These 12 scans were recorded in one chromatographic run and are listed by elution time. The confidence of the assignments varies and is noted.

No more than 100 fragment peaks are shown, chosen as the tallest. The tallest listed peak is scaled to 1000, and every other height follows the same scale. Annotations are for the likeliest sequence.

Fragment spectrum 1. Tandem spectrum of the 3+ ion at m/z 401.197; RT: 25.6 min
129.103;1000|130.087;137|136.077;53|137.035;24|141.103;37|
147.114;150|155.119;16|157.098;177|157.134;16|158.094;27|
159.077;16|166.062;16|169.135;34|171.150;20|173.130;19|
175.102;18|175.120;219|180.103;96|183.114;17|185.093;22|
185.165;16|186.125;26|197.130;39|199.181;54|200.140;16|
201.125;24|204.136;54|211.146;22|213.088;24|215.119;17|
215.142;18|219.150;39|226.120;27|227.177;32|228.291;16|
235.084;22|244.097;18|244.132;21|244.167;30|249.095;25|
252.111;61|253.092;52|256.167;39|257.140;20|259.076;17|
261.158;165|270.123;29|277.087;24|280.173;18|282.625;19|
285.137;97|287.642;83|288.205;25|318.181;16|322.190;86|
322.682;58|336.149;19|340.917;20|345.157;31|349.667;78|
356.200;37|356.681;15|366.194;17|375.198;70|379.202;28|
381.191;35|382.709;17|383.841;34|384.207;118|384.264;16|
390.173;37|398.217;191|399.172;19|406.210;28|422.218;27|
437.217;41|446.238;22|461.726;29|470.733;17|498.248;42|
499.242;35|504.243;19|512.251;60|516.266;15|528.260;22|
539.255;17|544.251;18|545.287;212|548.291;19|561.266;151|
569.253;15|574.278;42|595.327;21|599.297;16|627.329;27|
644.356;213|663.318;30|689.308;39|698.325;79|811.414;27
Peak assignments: 147.114 = y1, 204.136 = y2, 261.158 = y3, 318.181 = y4, 375.198 = y5, 504.243 = y6, 561.266 = y7, 698.325 = y8, 349.667 = y8++, 811.414 = y9, 406.210 = y9++, 470.733 = y10++, 544.251 = y11++, 390.173 = b3, 129.103 = y1-H2O, 130.087 = y1-NH3, 186.125 = y2-H2O, 244.132 = y3-NH3, 461.726 = y10-H2O++, 512.251 = y11-CH4SO++, 197.130 = b2-CH4SO
Best match: LM(ox)ELHGEGGGGK with an M+1 precursor
Probability correct: 0.99
Also possible: none
Formula: C49H81N15O18S

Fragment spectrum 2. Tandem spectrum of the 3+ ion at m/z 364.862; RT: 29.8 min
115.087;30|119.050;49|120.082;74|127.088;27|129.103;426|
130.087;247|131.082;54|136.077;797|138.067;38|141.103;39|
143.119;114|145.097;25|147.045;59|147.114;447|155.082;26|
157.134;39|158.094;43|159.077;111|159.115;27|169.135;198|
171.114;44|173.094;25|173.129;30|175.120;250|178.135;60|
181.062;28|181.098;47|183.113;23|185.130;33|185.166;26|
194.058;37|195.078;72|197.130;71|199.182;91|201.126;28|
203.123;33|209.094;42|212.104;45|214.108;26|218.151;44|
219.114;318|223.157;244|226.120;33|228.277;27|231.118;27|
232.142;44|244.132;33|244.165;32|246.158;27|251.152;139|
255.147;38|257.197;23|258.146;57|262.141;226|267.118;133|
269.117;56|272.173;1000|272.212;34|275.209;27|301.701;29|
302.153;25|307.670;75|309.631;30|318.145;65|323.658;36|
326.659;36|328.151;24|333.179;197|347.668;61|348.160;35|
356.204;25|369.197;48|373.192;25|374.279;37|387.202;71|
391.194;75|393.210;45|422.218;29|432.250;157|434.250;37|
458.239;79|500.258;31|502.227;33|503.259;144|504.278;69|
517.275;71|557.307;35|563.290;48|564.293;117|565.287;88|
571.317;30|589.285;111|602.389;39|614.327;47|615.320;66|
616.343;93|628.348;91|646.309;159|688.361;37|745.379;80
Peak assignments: 175.120 = y1, 232.142 = y2, 589.285 = y4, 646.309 = y5, 323.658 = y5++, 745.379 = y6, 373.192 = y6++, 251.152 = b2, 158.094 = y1-NH3, 422.218 = b7-H2O++, 223.157 = a2, 136.077 = imm(Y)
Best match: HLPVGYH(cam)GR
Probability correct: 0.55
Also possible: none of these [0.45]

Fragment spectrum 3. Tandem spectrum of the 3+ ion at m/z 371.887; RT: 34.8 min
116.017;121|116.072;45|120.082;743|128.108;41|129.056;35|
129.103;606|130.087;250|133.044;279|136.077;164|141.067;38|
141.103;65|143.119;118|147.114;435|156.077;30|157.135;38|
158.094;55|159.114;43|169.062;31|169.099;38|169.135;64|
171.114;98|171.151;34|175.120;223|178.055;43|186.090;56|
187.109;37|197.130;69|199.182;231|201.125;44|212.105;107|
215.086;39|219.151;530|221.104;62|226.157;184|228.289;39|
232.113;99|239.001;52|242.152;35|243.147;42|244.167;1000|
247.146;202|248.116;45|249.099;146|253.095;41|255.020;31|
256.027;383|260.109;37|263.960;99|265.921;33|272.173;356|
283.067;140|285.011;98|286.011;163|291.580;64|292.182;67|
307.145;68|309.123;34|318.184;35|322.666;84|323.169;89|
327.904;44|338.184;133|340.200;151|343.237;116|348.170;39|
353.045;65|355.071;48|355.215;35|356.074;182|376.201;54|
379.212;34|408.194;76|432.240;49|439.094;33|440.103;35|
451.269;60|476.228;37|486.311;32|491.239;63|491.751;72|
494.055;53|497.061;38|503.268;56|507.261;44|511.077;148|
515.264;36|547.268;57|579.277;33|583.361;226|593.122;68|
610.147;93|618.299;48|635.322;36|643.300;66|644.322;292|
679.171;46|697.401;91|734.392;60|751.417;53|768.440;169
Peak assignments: 147.114 = y1, 244.167 = y2, 486.311 = y4, 583.361 = y5, 292.182 = y5++, 697.401 = y6, 768.440 = y7, 247.146 = b2, 129.103 = y1-H2O, 130.087 = y1-NH3, 226.157 = y2-H2O, 751.417 = y7-NH3, 219.151 = a2, 318.184 = FVA internal, 340.200 = PNK internal, 120.082 = imm(F)
Best match: VFVANPNKPK
Probability correct: 0.99
Also possible: none
Formula: C52H84N14O13

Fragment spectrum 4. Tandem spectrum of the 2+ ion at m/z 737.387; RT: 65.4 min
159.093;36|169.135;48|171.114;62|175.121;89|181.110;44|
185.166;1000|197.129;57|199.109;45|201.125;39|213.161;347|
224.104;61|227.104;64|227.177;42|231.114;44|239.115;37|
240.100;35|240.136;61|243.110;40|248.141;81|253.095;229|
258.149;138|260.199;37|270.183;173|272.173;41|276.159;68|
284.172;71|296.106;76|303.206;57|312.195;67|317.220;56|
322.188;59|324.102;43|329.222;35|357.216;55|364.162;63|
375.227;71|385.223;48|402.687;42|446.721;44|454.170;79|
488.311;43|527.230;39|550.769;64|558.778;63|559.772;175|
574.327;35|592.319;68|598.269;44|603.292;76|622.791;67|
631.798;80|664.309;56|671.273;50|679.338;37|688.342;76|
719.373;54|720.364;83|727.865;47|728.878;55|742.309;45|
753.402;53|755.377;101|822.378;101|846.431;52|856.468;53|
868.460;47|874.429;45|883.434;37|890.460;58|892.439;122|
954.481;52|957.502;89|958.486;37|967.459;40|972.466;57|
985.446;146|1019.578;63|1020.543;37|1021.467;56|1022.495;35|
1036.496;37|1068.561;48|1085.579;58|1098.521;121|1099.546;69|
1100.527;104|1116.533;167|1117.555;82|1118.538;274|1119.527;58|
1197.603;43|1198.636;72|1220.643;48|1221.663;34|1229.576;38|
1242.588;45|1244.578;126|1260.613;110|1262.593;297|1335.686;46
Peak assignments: 276.159 = y2, 375.227 = y3, 488.311 = y4, 1019.578 = y9, 1220.643 = y12, 1335.686 = y13, 253.095 = b2, 454.170 = b5, 664.309 = b7, 822.378 = b9, 985.446 = b10, 1098.521 = b11, 1197.603 = b12, 258.149 = y2-H2O, 357.216 = y3-H2O, 402.687 = b9-H2O++, 727.865 = parent-H2O++
Best match: HDGGSPITGYIVEK with an M+1 precursor
Probability correct: 0.90
Also possible: none
Formula: C65H101N17O22

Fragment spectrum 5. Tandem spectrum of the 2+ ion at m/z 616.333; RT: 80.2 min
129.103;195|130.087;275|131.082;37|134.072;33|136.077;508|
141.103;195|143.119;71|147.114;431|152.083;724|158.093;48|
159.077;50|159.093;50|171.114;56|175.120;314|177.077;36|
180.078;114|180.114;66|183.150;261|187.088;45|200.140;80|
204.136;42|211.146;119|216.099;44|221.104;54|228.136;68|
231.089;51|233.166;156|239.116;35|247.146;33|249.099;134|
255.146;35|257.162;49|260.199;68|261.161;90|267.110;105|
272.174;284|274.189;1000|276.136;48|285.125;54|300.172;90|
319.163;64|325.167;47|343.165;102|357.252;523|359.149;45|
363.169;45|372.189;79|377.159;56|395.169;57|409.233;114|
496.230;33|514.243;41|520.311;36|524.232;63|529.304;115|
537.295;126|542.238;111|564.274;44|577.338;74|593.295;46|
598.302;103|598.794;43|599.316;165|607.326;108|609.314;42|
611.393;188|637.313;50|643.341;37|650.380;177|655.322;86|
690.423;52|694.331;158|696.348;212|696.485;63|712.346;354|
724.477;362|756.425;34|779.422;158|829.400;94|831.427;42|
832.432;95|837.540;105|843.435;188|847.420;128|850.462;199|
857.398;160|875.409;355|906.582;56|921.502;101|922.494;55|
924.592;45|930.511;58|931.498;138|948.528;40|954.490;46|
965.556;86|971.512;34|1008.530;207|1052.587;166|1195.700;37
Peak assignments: 147.114 = y1, 260.199 = y2, 357.252 = y3, 520.311 = y4, 577.338 = y5, 690.423 = y6, 965.556 = y8, 1052.587 = y9, 180.078 = b1, 267.110 = b2, 395.169 = b3, 542.238 = b4, 655.322 = b5, 712.346 = b6, 875.409 = b7, 129.103 = y1-H2O, 130.087 = y1-NH3, 948.528 = y8-NH3, 249.099 = b2-H2O, 377.159 = b3-H2O, 524.232 = b4-H2O, 637.313 = b5-H2O, 319.163 = b5-H2O++, 694.331 = b6-H2O, 857.398 = b7-H2O, 152.083 = a1, 239.116 = a2, 514.243 = a4, 847.420 = a7, 607.326 = parent-H2O++, 363.169 = SQF internal, 136.077 = imm(Y)
Best match: (ac)-HSQFIGYPIK
Probability correct: 0.85
Also possible: none of these [0.15]
Formula: C59H86N14O15

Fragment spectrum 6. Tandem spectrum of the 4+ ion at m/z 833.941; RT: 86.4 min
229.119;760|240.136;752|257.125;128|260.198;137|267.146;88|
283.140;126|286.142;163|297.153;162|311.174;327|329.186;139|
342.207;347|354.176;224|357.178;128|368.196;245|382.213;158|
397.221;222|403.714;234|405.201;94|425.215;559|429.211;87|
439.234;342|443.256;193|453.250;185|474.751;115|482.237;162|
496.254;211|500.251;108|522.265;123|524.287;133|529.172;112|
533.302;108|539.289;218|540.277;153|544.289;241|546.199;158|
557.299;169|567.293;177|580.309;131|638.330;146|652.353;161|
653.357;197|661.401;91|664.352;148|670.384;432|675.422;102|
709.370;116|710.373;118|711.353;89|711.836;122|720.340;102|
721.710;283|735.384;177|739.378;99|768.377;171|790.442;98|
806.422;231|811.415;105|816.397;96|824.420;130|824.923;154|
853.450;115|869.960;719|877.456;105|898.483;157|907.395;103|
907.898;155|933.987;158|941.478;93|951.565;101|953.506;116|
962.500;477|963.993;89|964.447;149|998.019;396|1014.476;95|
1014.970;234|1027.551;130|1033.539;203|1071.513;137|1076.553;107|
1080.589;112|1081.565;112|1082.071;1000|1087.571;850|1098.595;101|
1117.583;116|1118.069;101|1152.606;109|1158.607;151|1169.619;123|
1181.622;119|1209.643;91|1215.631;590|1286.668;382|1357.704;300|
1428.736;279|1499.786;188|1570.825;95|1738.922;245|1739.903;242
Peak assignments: 405.201 = y3, 533.302 = y4, 661.401 = y5, 790.442 = y6, 1087.571 = y9, 544.289 = y9++, 1158.607 = y10, 1215.631 = y11, 1286.668 = y12, 1357.704 = y13, 1428.736 = y14, 1499.786 = y15, 1570.825 = y16, 524.287 = y16+++, 1738.922 = y18, 869.960 = y18++, 580.309 = y18+++, 933.987 = y20++, 962.500 = y21++, 998.019 = y22++, 1033.539 = y23++, 1082.071 = y24++, 721.710 = y24+++, 1117.583 = y25++, 1181.622 = y27++, 229.119 = b2, 342.207 = b3, 443.256 = b4, 557.299 = b5, 670.384 = b6, 1027.551 = b11, 1098.595 = b12, 1169.619 = b13, 539.289 = b5-H2O, 540.277 = b5-NH3, 653.357 = b6-NH3, 710.373 = b7-NH3, 853.450 = b9-H2O, 953.506 = b10-NH3, 1080.589 = b12-H2O, 1081.565 = b12-NH3, 1152.606 = b13-NH3, 240.136 = AAP internal, 257.125 = AAGG internal, 283.140 = GGAP internal, 311.174 = AAPA internal, 329.186 = ITN internal, 382.213 = PAAAA internal, 425.215 = PAAGGA internal, 453.250 = PAAAAA internal
Best match: DLITNIGSGVGAAPAAGGAPAAAAAAGAPAEEKKEEK with an M+1 precursor
Probability correct: 0.99
Also possible: none
Formula: C142H235N41O51

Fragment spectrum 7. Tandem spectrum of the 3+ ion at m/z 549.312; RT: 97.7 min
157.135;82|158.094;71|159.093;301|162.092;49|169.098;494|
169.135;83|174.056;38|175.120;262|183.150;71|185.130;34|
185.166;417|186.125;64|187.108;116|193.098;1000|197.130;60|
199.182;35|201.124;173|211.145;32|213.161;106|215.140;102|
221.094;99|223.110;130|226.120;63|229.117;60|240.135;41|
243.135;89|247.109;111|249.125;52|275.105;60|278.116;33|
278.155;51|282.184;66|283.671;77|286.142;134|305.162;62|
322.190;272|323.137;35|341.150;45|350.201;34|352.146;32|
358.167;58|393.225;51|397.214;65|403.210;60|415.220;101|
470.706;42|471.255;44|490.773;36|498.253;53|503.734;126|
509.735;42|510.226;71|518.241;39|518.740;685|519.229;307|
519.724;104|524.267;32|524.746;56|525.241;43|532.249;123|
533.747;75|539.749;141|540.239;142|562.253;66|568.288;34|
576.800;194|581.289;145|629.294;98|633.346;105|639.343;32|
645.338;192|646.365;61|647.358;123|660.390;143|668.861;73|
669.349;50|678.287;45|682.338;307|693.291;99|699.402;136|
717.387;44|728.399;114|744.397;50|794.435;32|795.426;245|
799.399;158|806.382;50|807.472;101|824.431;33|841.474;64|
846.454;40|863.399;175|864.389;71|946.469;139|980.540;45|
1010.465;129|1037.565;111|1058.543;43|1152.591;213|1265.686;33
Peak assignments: none made
Best match: no confident match

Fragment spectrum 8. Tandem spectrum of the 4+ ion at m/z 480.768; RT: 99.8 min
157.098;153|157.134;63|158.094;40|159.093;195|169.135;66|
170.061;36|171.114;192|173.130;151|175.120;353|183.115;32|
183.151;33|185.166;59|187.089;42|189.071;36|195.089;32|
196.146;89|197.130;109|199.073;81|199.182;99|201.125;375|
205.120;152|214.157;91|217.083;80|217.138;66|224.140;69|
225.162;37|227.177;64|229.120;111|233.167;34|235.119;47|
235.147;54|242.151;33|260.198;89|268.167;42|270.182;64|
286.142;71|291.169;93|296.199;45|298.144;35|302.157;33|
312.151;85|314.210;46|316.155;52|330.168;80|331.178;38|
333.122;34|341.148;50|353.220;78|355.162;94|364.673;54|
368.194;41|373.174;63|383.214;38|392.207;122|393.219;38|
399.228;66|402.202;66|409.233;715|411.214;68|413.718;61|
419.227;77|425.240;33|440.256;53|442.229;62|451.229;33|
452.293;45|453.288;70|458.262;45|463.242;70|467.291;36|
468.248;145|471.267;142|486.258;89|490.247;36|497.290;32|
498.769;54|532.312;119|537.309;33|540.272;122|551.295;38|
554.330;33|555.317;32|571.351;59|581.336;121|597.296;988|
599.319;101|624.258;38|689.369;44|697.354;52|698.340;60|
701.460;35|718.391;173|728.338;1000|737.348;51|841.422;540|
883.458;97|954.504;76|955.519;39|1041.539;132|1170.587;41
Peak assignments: 260.198 = y2, 689.369 = y5, 413.718 = y6++, 883.458 = y7, 442.229 = y7++, 498.769 = y8++, 555.317 = y9++, 229.120 = b2, 697.354 = b6, 490.247 = y8-NH3++, 201.125 = a2, 159.093 = imm(W)
Best match: DIKPENLLIGHNWELK with an M+1 precursor
Probability correct: 0.75
Also possible: none of these [0.25]

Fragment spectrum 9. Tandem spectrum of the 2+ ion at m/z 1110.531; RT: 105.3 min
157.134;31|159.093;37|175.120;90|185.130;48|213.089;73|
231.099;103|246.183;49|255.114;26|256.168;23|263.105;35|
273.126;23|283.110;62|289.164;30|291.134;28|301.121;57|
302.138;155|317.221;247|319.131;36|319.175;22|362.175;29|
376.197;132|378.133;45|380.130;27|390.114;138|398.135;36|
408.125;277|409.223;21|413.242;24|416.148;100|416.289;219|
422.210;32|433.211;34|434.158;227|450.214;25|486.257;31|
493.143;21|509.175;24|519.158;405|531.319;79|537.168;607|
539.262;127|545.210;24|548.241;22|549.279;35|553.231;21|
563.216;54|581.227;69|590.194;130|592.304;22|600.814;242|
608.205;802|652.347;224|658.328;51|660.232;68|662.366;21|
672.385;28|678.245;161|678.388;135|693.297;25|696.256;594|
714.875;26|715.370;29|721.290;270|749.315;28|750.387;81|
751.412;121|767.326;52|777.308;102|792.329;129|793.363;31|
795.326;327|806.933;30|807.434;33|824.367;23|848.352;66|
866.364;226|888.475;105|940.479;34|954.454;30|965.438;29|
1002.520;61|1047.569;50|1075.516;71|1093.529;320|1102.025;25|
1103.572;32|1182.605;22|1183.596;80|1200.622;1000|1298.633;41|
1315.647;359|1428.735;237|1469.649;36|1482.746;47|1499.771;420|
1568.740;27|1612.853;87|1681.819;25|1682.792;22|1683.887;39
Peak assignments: 175.120 = y1, 289.164 = y2, 376.197 = y3, 539.262 = y4, 652.347 = y5, 751.412 = y6, 888.475 = y7, 1002.520 = y8, 1103.572 = y9, 1200.622 = y10, 600.814 = y10++, 1315.647 = y11, 658.328 = y11++, 1428.735 = y12, 714.875 = y12++, 1499.771 = y13, 750.387 = y13++, 1612.853 = y14, 806.933 = y14++, 1683.887 = y15, 408.125 = b3, 537.168 = b4, 608.205 = b5, 721.290 = b6, 792.329 = b7, 1469.649 = b13, 1182.605 = y10-H2O, 1183.596 = y10-NH3, 592.304 = y10-NH3++, 1298.633 = y11-NH3, 1482.746 = y13-NH3, 390.114 = b3-H2O, 519.158 = b4-H2O, 590.194 = b5-H2O, 380.130 = a3, 509.175 = a4, 693.297 = a6, 1102.025 = parent-NH3++, 157.134 = AI-CO internal, 185.130 = AI internal, 213.089 = DP internal, 231.099 = TE internal, 256.168 = AIA internal, 302.138 = TEA internal, 413.242 = IALD internal, 450.214 = PTNH internal, 549.279 = PTNHV internal, 662.366 = PTNHVL internal, 807.434 = y14++ iso1
Best match: C(pyrocam)YTEAIALDPTNHVLYSNR
Probability correct: 0.70
Also possible: none of these [0.30]

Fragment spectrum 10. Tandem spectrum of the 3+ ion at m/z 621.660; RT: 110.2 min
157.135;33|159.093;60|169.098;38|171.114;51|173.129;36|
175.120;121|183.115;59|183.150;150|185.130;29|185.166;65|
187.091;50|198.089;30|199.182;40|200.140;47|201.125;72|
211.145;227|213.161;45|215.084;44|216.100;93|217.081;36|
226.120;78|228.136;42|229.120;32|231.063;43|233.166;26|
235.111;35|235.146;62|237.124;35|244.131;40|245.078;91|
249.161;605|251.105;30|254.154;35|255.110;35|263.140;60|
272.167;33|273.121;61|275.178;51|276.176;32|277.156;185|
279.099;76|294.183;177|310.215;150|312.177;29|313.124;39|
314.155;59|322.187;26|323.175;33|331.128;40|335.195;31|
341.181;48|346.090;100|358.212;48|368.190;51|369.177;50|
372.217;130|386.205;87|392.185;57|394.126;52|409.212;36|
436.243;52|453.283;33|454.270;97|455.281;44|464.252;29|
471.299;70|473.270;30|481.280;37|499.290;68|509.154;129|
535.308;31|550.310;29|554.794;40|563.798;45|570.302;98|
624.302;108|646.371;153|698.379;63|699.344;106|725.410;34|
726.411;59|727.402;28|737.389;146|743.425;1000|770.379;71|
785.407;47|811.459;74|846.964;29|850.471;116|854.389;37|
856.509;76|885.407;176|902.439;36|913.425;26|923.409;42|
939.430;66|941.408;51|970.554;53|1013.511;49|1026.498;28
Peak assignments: 294.183 = y2, 409.212 = y3, 624.302 = y5, 737.389 = y6, 850.471 = y7, 570.302 = b5, 699.344 = b6, 770.379 = b7, 885.407 = b8, 1013.511 = b9, 563.798 = b10++, 785.407 = b14++, 277.156 = y2-NH3, 392.185 = y3-NH3, 554.794 = b10-H2O++
Best match: M(ox)LVLD(-h2o)EADKLLSQDFK
Probability correct: 0.60
Also possible: M(ox)LVLDEAD(-h2o)KLLSQDFK [0.10]; M(ox)LVLDE(-h2o)ADKLLSQDFK [0.10]; none of these [0.20]
The site of the modification is ambiguous.

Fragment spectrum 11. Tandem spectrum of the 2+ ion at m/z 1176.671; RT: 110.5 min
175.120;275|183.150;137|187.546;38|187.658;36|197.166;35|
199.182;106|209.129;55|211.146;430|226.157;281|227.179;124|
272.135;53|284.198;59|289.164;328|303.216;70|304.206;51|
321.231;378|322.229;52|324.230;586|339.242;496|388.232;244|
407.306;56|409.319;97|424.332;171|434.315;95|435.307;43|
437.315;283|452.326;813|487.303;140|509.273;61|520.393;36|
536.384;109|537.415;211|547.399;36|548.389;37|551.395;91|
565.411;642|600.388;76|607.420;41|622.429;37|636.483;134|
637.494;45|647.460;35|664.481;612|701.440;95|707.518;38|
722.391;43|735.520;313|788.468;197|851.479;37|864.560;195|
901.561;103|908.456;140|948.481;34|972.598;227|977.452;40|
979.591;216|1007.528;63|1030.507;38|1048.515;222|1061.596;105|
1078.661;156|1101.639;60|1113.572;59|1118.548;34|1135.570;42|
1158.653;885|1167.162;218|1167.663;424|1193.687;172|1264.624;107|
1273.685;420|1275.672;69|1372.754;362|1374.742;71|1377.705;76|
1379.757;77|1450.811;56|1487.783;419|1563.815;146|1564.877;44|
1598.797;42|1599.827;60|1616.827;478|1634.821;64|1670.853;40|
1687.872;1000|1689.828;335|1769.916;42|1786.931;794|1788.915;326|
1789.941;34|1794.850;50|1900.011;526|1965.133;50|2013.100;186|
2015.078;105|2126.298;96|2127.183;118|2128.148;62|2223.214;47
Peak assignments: 175.120 = y1, 289.164 = y2, 388.232 = y3, 487.303 = y4, 600.388 = y5, 701.440 = y6, 788.468 = y7, 901.561 = y8, 972.598 = y9, 1101.639 = y10, 1158.653 = y11, 1273.685 = y12, 1372.754 = y13, 1487.783 = y14, 1616.827 = y15, 1687.872 = y16, 1786.931 = y17, 1900.011 = y18, 2013.100 = y19, 226.157 = b2, 339.242 = b3, 452.326 = b4, 565.411 = b5, 664.481 = b6, 735.520 = b7, 864.560 = b8, 979.591 = b9, 1078.661 = b10, 1193.687 = b11, 1379.757 = b13, 272.135 = y2-NH3, 1769.916 = y17-NH3, 209.129 = b2-NH3, 321.231 = b3-H2O, 434.315 = b4-H2O, 547.399 = b5-H2O, 548.389 = b5-NH3, 647.460 = b6-NH3, 424.332 = a4, 537.415 = a5, 636.483 = a6, 1167.162 = parent-H2O++, 1167.663 = parent-NH3++, 183.150 = PL-CO internal, 199.182 = LI-CO internal, 211.146 = PL internal, 227.179 = LI internal, 284.198 = IVA internal, 324.230 = PLI internal, 437.315 = PLII internal, 536.384 = PLIIV internal, 607.420 = PLIIVA internal
Best match: KPLIIVAEDVDGEALSTLVVNR with an M+1 precursor
Probability correct: 0.99
Also possible: none
Formula: C104H179N27O34

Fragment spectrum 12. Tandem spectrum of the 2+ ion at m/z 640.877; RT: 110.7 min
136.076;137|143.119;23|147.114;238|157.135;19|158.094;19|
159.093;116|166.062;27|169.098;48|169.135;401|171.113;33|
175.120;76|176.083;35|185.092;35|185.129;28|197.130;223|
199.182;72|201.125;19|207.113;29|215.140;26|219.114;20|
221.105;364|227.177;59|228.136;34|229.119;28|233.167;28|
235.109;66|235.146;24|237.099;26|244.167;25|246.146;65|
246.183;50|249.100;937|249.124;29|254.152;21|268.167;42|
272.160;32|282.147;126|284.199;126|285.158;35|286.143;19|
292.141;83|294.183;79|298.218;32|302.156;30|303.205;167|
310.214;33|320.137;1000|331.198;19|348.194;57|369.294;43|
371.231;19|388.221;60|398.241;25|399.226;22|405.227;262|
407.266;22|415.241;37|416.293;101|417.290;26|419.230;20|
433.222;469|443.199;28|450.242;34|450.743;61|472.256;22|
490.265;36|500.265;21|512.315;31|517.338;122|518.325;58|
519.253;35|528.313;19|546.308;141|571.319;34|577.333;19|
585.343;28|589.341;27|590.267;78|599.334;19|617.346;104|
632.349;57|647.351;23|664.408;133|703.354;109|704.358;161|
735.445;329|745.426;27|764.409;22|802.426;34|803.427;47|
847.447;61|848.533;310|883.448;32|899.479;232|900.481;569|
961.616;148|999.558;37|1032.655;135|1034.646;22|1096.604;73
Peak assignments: 147.114 = y1, 246.183 = y2, 303.205 = y3, 416.293 = y4, 517.338 = y5, 664.408 = y6, 735.445 = y7, 848.533 = y8, 961.616 = y9, 1032.655 = y10, 249.100 = b2, 320.137 = b3, 433.222 = b4, 546.308 = b5, 617.346 = b6, 764.409 = b7, 599.334 = b6-H2O, 847.447 = b8-H2O, 221.105 = a2, 292.141 = a3, 405.227 = a4, 143.119 = LG-CO internal, 157.135 = AL-CO internal, 171.113 = LG internal, 185.129 = AL internal, 197.130 = TL-H2O internal, 199.182 = LL-CO internal, 215.140 = TL internal, 219.114 = AF internal, 227.177 = LL internal, 249.124 = FT internal, 254.152 = TLG-H2O internal, 272.160 = TLG internal, 371.231 = TLGV internal, 419.230 = FTLG internal
Best match: (pyro)-EHALLAFTLGVK
Probability correct: 0.75
Also possible: none of these [0.25]

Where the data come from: Species of origin: Bombyx mori. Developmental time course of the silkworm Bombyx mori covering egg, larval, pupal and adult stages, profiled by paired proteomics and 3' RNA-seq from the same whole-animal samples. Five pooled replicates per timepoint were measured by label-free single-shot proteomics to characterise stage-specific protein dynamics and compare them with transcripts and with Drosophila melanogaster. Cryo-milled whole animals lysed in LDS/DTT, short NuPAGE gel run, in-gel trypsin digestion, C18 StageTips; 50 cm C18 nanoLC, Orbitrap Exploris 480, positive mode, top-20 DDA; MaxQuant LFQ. Recorded for this sample: material: whole animal; time: egg, freshly laid (white); stage: egg. The enzyme used for digestion was trypsin. Data were collected with HCD fragmentation on Orbitrap Exploris 480.